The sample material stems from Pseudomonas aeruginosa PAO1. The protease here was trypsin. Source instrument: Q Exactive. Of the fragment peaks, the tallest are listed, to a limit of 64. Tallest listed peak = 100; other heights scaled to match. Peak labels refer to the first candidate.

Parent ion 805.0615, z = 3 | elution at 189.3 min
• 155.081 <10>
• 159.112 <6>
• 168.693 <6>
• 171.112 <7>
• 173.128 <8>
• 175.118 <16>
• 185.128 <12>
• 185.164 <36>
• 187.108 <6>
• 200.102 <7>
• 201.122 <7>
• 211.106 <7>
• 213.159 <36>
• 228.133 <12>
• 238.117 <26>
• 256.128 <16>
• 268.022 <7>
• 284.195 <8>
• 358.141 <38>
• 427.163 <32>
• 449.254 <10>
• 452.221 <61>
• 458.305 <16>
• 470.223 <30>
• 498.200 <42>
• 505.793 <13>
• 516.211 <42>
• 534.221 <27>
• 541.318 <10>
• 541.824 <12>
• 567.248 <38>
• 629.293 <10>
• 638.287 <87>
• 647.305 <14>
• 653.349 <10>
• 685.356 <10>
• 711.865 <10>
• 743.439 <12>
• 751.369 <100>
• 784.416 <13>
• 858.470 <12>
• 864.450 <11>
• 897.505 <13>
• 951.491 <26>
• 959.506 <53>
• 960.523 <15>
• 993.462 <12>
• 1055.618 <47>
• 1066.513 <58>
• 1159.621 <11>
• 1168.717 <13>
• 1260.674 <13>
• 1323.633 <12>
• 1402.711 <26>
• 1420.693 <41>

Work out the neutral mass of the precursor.
It is 2412.163 Da, since (m/z − 1.00728) × 3 gives that value.

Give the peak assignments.
155.081 [internal PG], 175.118 [y1], 185.128 [internal AI], 200.102 [internal AQ], 201.122 [a2], 211.106 [b2-H2O], 238.117 [internal PGT-H2O], 256.128 [internal PGT], 358.141 [b3-H2O], 452.221 [y3], 470.223 [b5-CH4SO], 516.211 [b5-H2O], 534.221 [b5], 567.248 [y4], 629.293 [b6-H2O], 638.287 [y5], 647.305 [b6], 751.369 [y6], 864.450 [y7], 951.491 [y8], 993.462 [b9], 1066.513 [y9], 1323.633 [y12], 1402.711 [y13-H2O], 1420.693 [y13]

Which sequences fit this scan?
EVM(+15.99)SAIAQFPGTVDSILADYNR [0.99]
Looks chimeric with: VLAESGLNIIAATSLTDAAQQVVK [z=3] - 213.159 [b2], 284.195 [b3], 743.439 [y7], 784.416 [b8], 897.505 [b9], 959.506 [y9], 1159.621 [y11], 1260.674 [y12]